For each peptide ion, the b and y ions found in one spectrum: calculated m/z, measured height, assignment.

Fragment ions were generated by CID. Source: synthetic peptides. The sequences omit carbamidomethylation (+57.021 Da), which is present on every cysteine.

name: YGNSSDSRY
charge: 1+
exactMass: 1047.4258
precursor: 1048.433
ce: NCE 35
ions:
- [885.37, 100.0, "y8"]
- [867.36, 33.6, "b8"]
- [828.35, 2.9, "y7"]
- [714.31, 4.4, "y6"]
- [711.26, 2.2, "b7"]
- [627.27, 1.4, "y5"]
- [624.23, 7.6, "b6"]
- [540.24, 1.4, "y4"]
- [509.20, 0.6, "b5"]
- [425.21, 96.8, "y3"]
- [338.18, 1.3, "y2"]
- [335.14, 1.1, "b3"]

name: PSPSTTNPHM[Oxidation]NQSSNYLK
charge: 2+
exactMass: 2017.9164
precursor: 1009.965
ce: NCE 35
ions:
- [1872.82, 0.5, "b17"]
- [1834.84, 0.7, "y16"]
- [1759.73, 0.4, "b16"]
- [1737.79, 0.6, "y15"]
- [1650.75, 1.9, "y14"]
- [1596.67, 1.4, "b15"]
- [1549.71, 4.4, "y13"]
- [1482.63, 1.6, "b14"]
- [1448.66, 9.2, "y12"]
- [1395.60, 3.0, "b13"]
- [1334.62, 51.4, "y11"]
- [1308.56, 3.5, "b12"]
- [1237.56, 5.0, "y10"]
- [1180.51, 3.6, "b11"]
- [1100.50, 9.6, "y9"]
- [1066.46, 5.1, "b10"]
- [961.44, 14.5, "y17^2"]
- [953.47, 14.1, "y8"]
- [936.91, 18.9, "b17^2"]
- [919.43, 15.7, "b9"]
- [917.92, 100.0, "y16^2"]
- [880.37, 7.4, "b16^2"]
- [869.40, 2.0, "y15^2"]
- [839.43, 5.4, "y7"]
- [825.88, 3.2, "y14^2"]
- [798.84, 2.9, "b15^2"]
- [782.37, 2.2, "b8"]
- [775.36, 1.2, "y13^2"]
- [724.83, 1.5, "y12^2"]
- [711.37, 6.2, "y6"]
- [698.30, 1.2, "b13^2"]
- [685.32, 11.9, "b7"]
- [667.81, 5.6, "y11^2"]
- [624.34, 2.5, "y5"]
- [619.29, 2.2, "y10^2"]
- [590.76, 0.1, "b11^2"]
- [571.27, 1.4, "b6"]
- [537.30, 3.0, "y4"]
- [470.22, 0.9, "b5"]
- [460.22, 0.1, "b9^2"]
- [423.26, 2.1, "y3"]
- [369.18, 1.9, "b4"]

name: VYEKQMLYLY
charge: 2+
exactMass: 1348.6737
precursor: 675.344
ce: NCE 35
ions:
- [1250.61, 0.8, "y9"]
- [1168.61, 21.4, "b9"]
- [1087.55, 15.6, "y8"]
- [1055.52, 83.2, "b8"]
- [958.51, 7.1, "y7"]
- [892.46, 55.1, "b7"]
- [830.41, 2.8, "y6"]
- [779.38, 15.7, "b6"]
- [702.35, 2.6, "y5"]
- [648.34, 6.7, "b5"]
- [625.81, 3.0, "y9^2"]
- [584.81, 100.0, "b9^2"]
- [571.31, 49.7, "y4"]
- [544.28, 1.7, "y8^2"]
- [528.27, 57.2, "b8^2"]
- [520.28, 4.7, "b4"]
- [479.76, 0.5, "y7^2"]
- [458.23, 20.5, "y3"]
- [446.73, 1.4, "b7^2"]
- [392.18, 4.5, "b3"]
- [390.19, 3.5, "b6^2"]
- [295.17, 29.3, "y2"]
- [263.14, 6.5, "b2"]

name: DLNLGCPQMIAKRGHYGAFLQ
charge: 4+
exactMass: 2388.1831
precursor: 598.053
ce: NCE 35
ions:
- [1213.57, 0.1, "b11"]
- [1176.63, 0.1, "y10"]
- [1142.53, 0.1, "b10"]
- [1065.52, 2.0, "b19^2"]
- [1048.53, 6.1, "y9"]
- [1029.45, 0.6, "b9"]
- [967.48, 6.6, "y17^2"]
- [956.47, 1.1, "b17^2"]
- [938.97, 1.0, "y16^2"]
- [898.41, 0.1, "b8"]
- [892.43, 1.9, "y8"]
- [858.95, 2.5, "y15^2"]
- [846.43, 2.9, "b15^2"]
- [835.41, 1.2, "y7"]
- [777.90, 4.3, "b14^2"]
- [770.35, 1.7, "b7"]
- [748.38, 35.2, "b20^3"]
- [746.40, 9.3, "y13^2"]
- [721.03, 100.0, "y19^3"]
- [710.68, 14.4, "b19^3"]
- [698.35, 4.6, "y6"]
- [683.02, 28.9, "y18^3"]
- [680.88, 4.7, "y12^2"]
- [673.30, 6.9, "b6"]
- [671.34, 2.9, "b12^2"]
- [661.66, 3.4, "b18^3"]
- [645.32, 60.5, "y17^3"]
- [626.32, 5.5, "y16^3"]
- [624.34, 1.7, "y11^2"]
- [588.82, 34.8, "y10^2"]
- [564.62, 4.8, "b15^3"]
- [535.29, 3.6, "y5"]
- [524.77, 9.1, "y9^2"]
- [513.27, 6.2, "b5"]
- [499.93, 3.4, "b13^3"]
- [478.27, 2.4, "y4"]
- [456.25, 8.8, "b4"]
- [454.25, 2.5, "y12^3"]
- [418.21, 1.9, "y7^2"]
- [416.56, 1.9, "y11^3"]
- [407.23, 3.1, "y3"]
- [392.88, 1.1, "y10^3"]
- [350.18, 0.5, "y9^3"]
- [343.16, 8.8, "b3"]
- [260.16, 4.5, "y2"]
- [229.12, 7.9, "b2"]

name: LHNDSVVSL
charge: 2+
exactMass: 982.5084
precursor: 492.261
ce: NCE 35
ions:
- [870.43, 0.5, "y8"]
- [852.42, 16.2, "b8"]
- [765.39, 100.0, "b7"]
- [733.37, 0.6, "y7"]
- [666.32, 24.0, "b6"]
- [619.33, 0.1, "y6"]
- [567.25, 1.6, "b5"]
- [504.30, 0.4, "y5"]
- [480.22, 1.0, "b4"]
- [435.72, 1.4, "y8^2"]
- [426.71, 37.8, "b8^2"]
- [417.27, 0.1, "y4"]
- [383.20, 4.9, "b7^2"]
- [365.19, 0.5, "b3"]
- [333.66, 0.2, "b6^2"]
- [318.20, 12.8, "y3"]
- [284.13, 0.1, "b5^2"]
- [251.15, 0.8, "b2"]
- [219.13, 57.9, "y2"]

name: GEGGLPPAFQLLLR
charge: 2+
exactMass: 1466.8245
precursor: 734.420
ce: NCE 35
ions:
- [1410.81, 0.1, "y13"]
- [1293.72, 0.8, "b13"]
- [1281.77, 0.2, "y12"]
- [1224.75, 0.4, "y11"]
- [1180.64, 1.4, "b12"]
- [1167.72, 0.6, "y10"]
- [1067.55, 0.8, "b11"]
- [1054.64, 70.8, "y9"]
- [957.59, 5.3, "y8"]
- [954.47, 0.6, "b10"]
- [860.54, 1.1, "y7"]
- [826.41, 1.0, "b9"]
- [789.50, 1.9, "y6"]
- [705.91, 3.1, "y13^2"]
- [679.34, 1.3, "b8"]
- [642.43, 1.8, "y5"]
- [641.39, 2.3, "y12^2"]
- [612.88, 0.5, "y11^2"]
- [608.30, 0.3, "b7"]
- [584.37, 2.0, "y10^2"]
- [527.82, 100.0, "y9^2"]
- [514.37, 1.1, "y4"]
- [511.25, 1.1, "b6"]
- [479.30, 1.9, "y8^2"]
- [430.77, 0.1, "y7^2"]
- [414.20, 8.7, "b5"]
- [401.29, 0.8, "y3"]
- [301.11, 0.6, "b4"]
- [288.20, 0.8, "y2"]
- [244.09, 1.4, "b3"]

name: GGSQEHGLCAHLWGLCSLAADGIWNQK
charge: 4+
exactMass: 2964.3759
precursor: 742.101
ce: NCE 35
ions:
- [1362.65, 0.2, "y12"]
- [1318.63, 0.3, "y23^2"]
- [1247.56, 0.5, "b12"]
- [1202.62, 1.6, "y11"]
- [1196.05, 20.0, "b23^2"]
- [1185.58, 0.2, "y21^2"]
- [1139.51, 36.6, "b22^2"]
- [1134.47, 0.8, "b11"]
- [1111.00, 3.9, "b21^2"]
- [1100.52, 0.2, "y19^2"]
- [1053.49, 9.2, "b20^2"]
- [1020.51, 2.1, "y18^2"]
- [1017.97, 26.4, "b19^2"]
- [1002.50, 11.3, "y9"]
- [997.42, 2.5, "b10"]
- [982.45, 40.8, "b18^2"]
- [951.12, 3.9, "y25^3"]
- [940.43, 25.7, "b26^3"]
- [931.46, 21.9, "y8"]
- [926.38, 33.9, "b9"]
- [925.91, 33.9, "b17^2"]
- [922.11, 2.5, "y24^3"]
- [897.74, 11.1, "b25^3"]
- [882.39, 12.2, "b16^2"]
- [879.42, 0.8, "y23^3"]
- [860.43, 100.0, "y7"]
- [859.92, 100.0, "y15^2"]
- [802.38, 11.9, "b15^2"]
- [797.70, 30.9, "b23^3"]
- [790.72, 0.7, "y21^3"]
- [771.71, 0.5, "y20^3"]
- [766.88, 1.7, "y14^2"]
- [766.35, 1.5, "b8"]
- [760.01, 33.7, "b22^3"]
- [745.40, 0.3, "y6"]
- [734.02, 5.3, "y19^3"]
- [717.32, 4.8, "b13^2"]
- [702.66, 36.3, "b20^3"]
- [688.38, 9.5, "y5"]
- [678.98, 90.9, "b19^3"]
- [657.00, 2.0, "y17^3"]
- [655.30, 20.7, "b18^3"]
- [653.26, 2.2, "b7"]
- [624.28, 2.7, "b12^2"]
- [617.61, 3.4, "b17^3"]
- [601.81, 3.4, "y11^2"]
- [596.24, 1.8, "b6"]
- [588.60, 1.2, "b16^3"]
- [575.29, 63.5, "y4"]
- [567.74, 0.8, "b11^2"]
- [558.30, 6.4, "y10^2"]
- [535.25, 3.6, "b15^3"]
- [501.75, 6.2, "y9^2"]
- [499.21, 0.9, "b10^2"]
- [497.56, 0.9, "b14^3"]
- [478.55, 0.2, "b13^3"]
- [466.24, 2.5, "y8^2"]
- [463.69, 0.4, "b9^2"]
- [459.18, 0.8, "b5"]
- [416.52, 0.4, "b12^3"]
- [389.21, 24.8, "y3"]
- [373.20, 1.3, "y6^2"]
- [344.69, 1.1, "y5^2"]
- [330.14, 0.4, "b4"]
- [327.14, 0.1, "b7^2"]
- [288.15, 0.2, "y4^2"]
- [275.17, 1.9, "y2"]

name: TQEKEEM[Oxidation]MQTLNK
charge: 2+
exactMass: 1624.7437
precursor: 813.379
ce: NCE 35
ions:
- [1479.65, 19.2, "b12"]
- [1396.64, 25.7, "y11"]
- [1365.60, 38.4, "b11"]
- [1267.60, 35.7, "y10"]
- [1252.52, 20.7, "b10"]
- [1151.47, 34.8, "b9"]
- [1139.51, 100.0, "y9"]
- [1023.41, 26.1, "b8"]
- [1010.46, 58.6, "y8"]
- [892.37, 17.2, "b7"]
- [881.42, 36.9, "y7"]
- [762.86, 4.5, "y12^2"]
- [745.34, 34.0, "b6"]
- [740.33, 5.7, "b12^2"]
- [734.39, 31.2, "y6"]
- [698.83, 68.9, "y11^2"]
- [683.30, 3.6, "b11^2"]
- [634.30, 27.8, "y10^2"]
- [626.76, 5.8, "b10^2"]
- [616.29, 45.2, "b5"]
- [603.35, 34.9, "y5"]
- [576.24, 5.5, "b9^2"]
- [570.26, 2.7, "y9^2"]
- [505.74, 1.0, "y8^2"]
- [487.25, 22.5, "b4"]
- [475.29, 52.2, "y4"]
- [441.21, 1.1, "y7^2"]
- [374.24, 18.4, "y3"]
- [373.17, 2.9, "b6^2"]
- [359.16, 22.0, "b3"]
- [261.16, 20.8, "y2"]
- [230.11, 2.7, "b2"]

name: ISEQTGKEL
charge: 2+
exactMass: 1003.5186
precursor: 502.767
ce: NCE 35
ions:
- [891.44, 52.8, "y8"]
- [873.43, 97.3, "b8"]
- [804.41, 66.8, "y7"]
- [744.39, 57.1, "b7"]
- [675.37, 30.3, "y6"]
- [616.29, 9.8, "b6"]
- [559.27, 19.1, "b5"]
- [547.31, 63.3, "y5"]
- [458.22, 26.5, "b4"]
- [446.26, 72.5, "y4"]
- [446.22, 72.5, "y8^2"]
- [437.22, 100.0, "b8^2"]
- [402.71, 14.9, "y7^2"]
- [389.24, 12.1, "y3"]
- [372.70, 4.1, "b7^2"]
- [338.19, 1.5, "y6^2"]
- [330.17, 5.9, "b3"]
- [274.16, 0.2, "y5^2"]
- [261.14, 12.4, "y2"]
- [201.12, 27.6, "b2"]

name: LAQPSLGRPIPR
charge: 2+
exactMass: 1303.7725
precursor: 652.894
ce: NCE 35
ions:
- [1191.70, 0.2, "y11"]
- [1130.67, 17.0, "b11"]
- [1120.66, 1.7, "y10"]
- [1033.62, 31.0, "b10"]
- [992.60, 43.0, "y9"]
- [920.53, 2.8, "b9"]
- [895.55, 4.9, "y8"]
- [823.48, 58.4, "b8"]
- [808.52, 3.8, "y7"]
- [695.43, 10.5, "y6"]
- [667.38, 1.3, "b7"]
- [638.41, 16.3, "y5"]
- [610.36, 6.2, "b6"]
- [596.35, 25.1, "y11^2"]
- [565.84, 2.9, "b11^2"]
- [560.83, 34.3, "y10^2"]
- [517.31, 1.1, "b10^2"]
- [497.27, 88.6, "b5"]
- [496.80, 88.6, "y9^2"]
- [482.31, 100.0, "y4"]
- [460.77, 0.8, "b9^2"]
- [448.28, 3.0, "y8^2"]
- [412.24, 0.5, "b8^2"]
- [410.24, 1.8, "b4"]
- [404.76, 5.5, "y7^2"]
- [385.26, 2.2, "y3"]
- [348.22, 2.8, "y6^2"]
- [313.19, 10.4, "b3"]
- [272.17, 22.5, "y2"]
- [185.13, 1.9, "b2"]

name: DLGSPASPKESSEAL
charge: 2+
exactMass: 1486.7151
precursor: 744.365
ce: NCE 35
ions:
- [1372.70, 0.1, "y14"]
- [1356.63, 1.4, "b14"]
- [1285.59, 11.5, "b13"]
- [1259.61, 4.0, "y13"]
- [1202.59, 1.9, "y12"]
- [1156.55, 3.8, "b12"]
- [1115.56, 67.1, "y11"]
- [1069.52, 4.4, "b11"]
- [1018.51, 3.5, "y10"]
- [982.48, 3.4, "b10"]
- [947.47, 22.0, "y9"]
- [860.44, 35.6, "y8"]
- [853.44, 1.8, "b9"]
- [763.38, 1.2, "y7"]
- [725.35, 1.5, "b8"]
- [686.85, 8.9, "y14^2"]
- [678.82, 100.0, "b14^2"]
- [643.30, 21.1, "b13^2"]
- [635.29, 6.9, "y6"]
- [630.31, 10.1, "y13^2"]
- [628.29, 15.3, "b7"]
- [601.80, 6.0, "y12^2"]
- [578.78, 1.0, "b12^2"]
- [558.28, 36.3, "y11^2"]
- [541.26, 8.8, "b6"]
- [535.26, 0.6, "b11^2"]
- [506.25, 1.6, "y5"]
- [474.24, 0.3, "y9^2"]
- [470.22, 1.3, "b5"]
- [427.22, 0.5, "b9^2"]
- [419.21, 0.9, "y4"]
- [382.20, 1.3, "y7^2"]
- [373.17, 21.2, "b4"]
- [332.18, 1.0, "y3"]
- [286.14, 4.7, "b3"]
- [229.12, 4.4, "b2"]

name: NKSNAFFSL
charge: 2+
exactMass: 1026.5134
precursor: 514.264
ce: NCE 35
ions:
- [913.48, 1.0, "y8"]
- [896.43, 30.4, "b8"]
- [809.39, 100.0, "b7"]
- [785.38, 29.9, "y7"]
- [698.35, 3.3, "y6"]
- [662.33, 69.9, "b6"]
- [584.31, 8.5, "y5"]
- [515.26, 0.1, "b5"]
- [457.24, 4.4, "y8^2"]
- [448.72, 61.6, "b8^2"]
- [444.22, 10.8, "b4"]
- [405.20, 12.1, "b7^2"]
- [366.20, 44.0, "y3"]
- [331.67, 1.3, "b6^2"]
- [330.18, 6.3, "b3"]
- [258.13, 0.1, "b5^2"]
- [243.15, 14.6, "b2"]
- [219.13, 58.3, "y2"]

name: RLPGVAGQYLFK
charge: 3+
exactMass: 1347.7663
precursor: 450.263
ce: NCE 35
ions:
- [1055.60, 0.2, "b10"]
- [942.52, 0.6, "b9"]
- [826.45, 17.5, "y7"]
- [779.45, 0.7, "b8"]
- [755.41, 47.6, "y6"]
- [698.39, 11.0, "y5"]
- [651.39, 1.4, "b7"]
- [601.84, 58.3, "b11^2"]
- [596.84, 0.6, "y11^2"]
- [594.37, 12.5, "b6"]
- [570.33, 11.6, "y4"]
- [540.30, 0.5, "y10^2"]
- [528.30, 57.2, "b10^2"]
- [523.34, 74.2, "b5"]
- [471.76, 16.2, "b9^2"]
- [463.26, 2.0, "y8^2"]
- [424.27, 23.5, "b4"]
- [413.73, 100.0, "y7^2"]
- [407.27, 7.2, "y3"]
- [390.23, 12.4, "b8^2"]
- [378.21, 21.3, "y6^2"]
- [367.25, 0.3, "b3"]
- [349.70, 2.7, "y5^2"]
- [326.20, 19.0, "b7^2"]
- [297.69, 51.4, "b6^2"]
- [294.18, 23.4, "y2"]
- [285.67, 1.4, "y4^2"]
- [270.19, 1.1, "b2"]
- [262.17, 7.4, "b5^2"]
- [204.14, 0.1, "y3^2"]
- [147.11, 5.2, "y1"]